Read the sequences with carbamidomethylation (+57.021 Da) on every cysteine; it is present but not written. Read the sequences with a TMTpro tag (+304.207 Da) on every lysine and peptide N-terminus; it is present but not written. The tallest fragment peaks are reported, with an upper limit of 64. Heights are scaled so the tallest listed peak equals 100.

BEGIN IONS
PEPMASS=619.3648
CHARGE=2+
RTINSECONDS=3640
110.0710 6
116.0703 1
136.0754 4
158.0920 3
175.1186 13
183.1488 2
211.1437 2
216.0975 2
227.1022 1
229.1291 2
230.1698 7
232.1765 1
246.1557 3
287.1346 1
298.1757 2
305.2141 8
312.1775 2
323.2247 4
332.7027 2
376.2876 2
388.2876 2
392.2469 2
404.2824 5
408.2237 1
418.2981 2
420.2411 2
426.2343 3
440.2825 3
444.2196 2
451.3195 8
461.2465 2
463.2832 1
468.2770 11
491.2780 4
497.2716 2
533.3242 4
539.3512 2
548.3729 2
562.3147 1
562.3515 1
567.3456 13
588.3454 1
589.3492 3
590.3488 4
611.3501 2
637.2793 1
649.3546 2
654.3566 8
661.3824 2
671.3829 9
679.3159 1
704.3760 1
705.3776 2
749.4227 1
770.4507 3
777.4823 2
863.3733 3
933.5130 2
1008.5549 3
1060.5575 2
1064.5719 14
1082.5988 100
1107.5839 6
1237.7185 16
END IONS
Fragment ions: y1 = 175.1186; y2 = 246.1557; y4 = 461.2465; y6 = 671.3829; y7 = 770.4507; b1 = 468.2770; b2 = 567.3456; b4 = 777.4823; y1-NH3 = 158.0920; y2-NH3 = 229.1291; y4-NH3 = 444.2196; y6-NH3 = 654.3566; a1 = 440.2825; a2 = 539.3512; parent = 1237.7185; SQA internal = 287.1346; PLS internal = 298.1757; PLSQ internal = 426.2343; PLSQA internal = 497.2716; imm Y = 136.0754; intact tag = 305.2141
Match: YVPLSQAR (confidence 0.98)
Chemical formula: C50[13C]7H93N13[15N]2O15
Monoisotopic mass: 1236.7151 Da
Mass error: -0.1 ppm
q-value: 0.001
From protein: Methionine synthase (Mtr, A6H5Y3)
Residues: 917-924
Protein's organism: Mus musculus

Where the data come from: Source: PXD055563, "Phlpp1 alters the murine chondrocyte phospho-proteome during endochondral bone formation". The specimen is from Mus musculus. Experimental condition: material: chondrocytes; extract: total protein (unenriched); fraction: 09. Cleaved with trypsin. Analysis was carried out on Orbitrap Fusion Lumos.